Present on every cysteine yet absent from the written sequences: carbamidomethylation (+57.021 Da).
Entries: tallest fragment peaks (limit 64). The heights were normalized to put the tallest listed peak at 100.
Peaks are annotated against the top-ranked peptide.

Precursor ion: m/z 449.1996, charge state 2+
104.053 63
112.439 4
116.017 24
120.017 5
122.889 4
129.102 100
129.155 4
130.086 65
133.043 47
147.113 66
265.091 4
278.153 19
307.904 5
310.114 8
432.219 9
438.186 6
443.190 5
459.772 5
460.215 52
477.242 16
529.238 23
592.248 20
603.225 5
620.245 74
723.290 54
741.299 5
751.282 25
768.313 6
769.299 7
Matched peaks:
m/z 129.102: y1-18
m/z 620.245: b5
m/z 147.113: y1
m/z 130.086: y1-17
m/z 104.053: imm M
m/z 723.290: a6
m/z 460.215: b4
m/z 133.043: imm C(cam)
m/z 751.282: b6
m/z 592.248: a5
m/z 278.153: y2
m/z 432.219: a4
m/z 438.186: y3
m/z 603.225: b5-17
m/z 443.190: b4-17
Putative IDs:
1) RSSECMK	highly likely, 95%
PTMs: only the fixed ones | Error: +0.3 ppm | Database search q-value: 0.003 | Protein match: Neutral alpha-glucosidase AB (GANAB, Q14697) | Organism: Homo sapiens | Order not fixed by the main ion series: R1-E4

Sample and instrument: Species: Homo sapiens. Sample details: material: cultured cells incubated with human plasma; treatment: human plasma and biotin (TurboID proximity labeling); extract: streptavidin pull-down of biotinylated proteins. Protein digestion was performed with trypsin. Tandem mass spectra were obtained on Q Exactive by means of HCD fragmentation.